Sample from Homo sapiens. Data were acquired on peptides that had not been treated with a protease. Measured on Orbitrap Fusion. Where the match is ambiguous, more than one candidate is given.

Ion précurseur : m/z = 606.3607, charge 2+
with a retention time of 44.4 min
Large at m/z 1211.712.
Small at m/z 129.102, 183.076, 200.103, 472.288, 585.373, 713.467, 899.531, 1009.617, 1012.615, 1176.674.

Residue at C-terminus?
Serine [S].

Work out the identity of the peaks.
  472.288 y4
  585.373 y5 +L
  713.467 y6 +K
  899.531 y8 +GE
  1012.615 y9 +L
  200.103 b2 +AQ
  1009.617 b9
  183.076 b2-NH3
  1211.712 prec

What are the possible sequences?
AQLGEKLLRPS
Conf.: 0.99
Next best: -

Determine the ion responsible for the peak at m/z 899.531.
The peak at m/z 899.531 comes from y8, that is, the last 8 residues (GEKLLRPS), charge 1+.

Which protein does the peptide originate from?
Solute carrier family 12 member 2 (SLC12A2, P55011), residues 232 to 242.

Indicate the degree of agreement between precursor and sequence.
The theoretical value, m/z 606.3590, yields a relative error of +2.9 ppm.